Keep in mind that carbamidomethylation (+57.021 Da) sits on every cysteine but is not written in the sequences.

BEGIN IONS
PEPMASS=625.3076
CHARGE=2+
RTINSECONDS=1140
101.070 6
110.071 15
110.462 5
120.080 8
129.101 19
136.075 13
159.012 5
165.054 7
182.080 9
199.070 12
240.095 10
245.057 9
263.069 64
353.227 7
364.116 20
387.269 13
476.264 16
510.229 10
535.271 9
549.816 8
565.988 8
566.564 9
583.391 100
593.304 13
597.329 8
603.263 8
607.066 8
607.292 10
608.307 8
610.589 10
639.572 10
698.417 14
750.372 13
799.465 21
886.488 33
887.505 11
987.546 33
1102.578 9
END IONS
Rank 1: M[+15.9949]DTSTDPVRVL (very high)
Calculated monoisotopic mass: 1248.6020 Da
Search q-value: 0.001
Source protein: A-kinase anchor protein 3 (AKAP3, O75969)
Protein positions: 32-42
Species: Homo sapiens
Precursor neutral mass: 1248.601 Da
Specificity: one end was not made by the enzyme
Peak identities: 387.269 y3 | 583.391 y5 | 698.417 y6 | 799.465 y7 | 886.488 y8 | 987.546 y9 | 1102.578 y10 | 263.069 b2 | 364.116 b3 | 510.229 b9^2 | 199.070 b2-CH4SO | 245.057 b2-H2O | 593.304 prec-CH4SO^2 | 353.227 internal PVR

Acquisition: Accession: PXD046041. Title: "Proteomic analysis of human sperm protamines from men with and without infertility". Species: Homo sapiens. Conditions of this sample: material: sperm; extract: acid-extracted protamines, gel bands of protamine 1 and 2. Protease used: chymotrypsin. Mass spectrometer used: Orbitrap Fusion Lumos.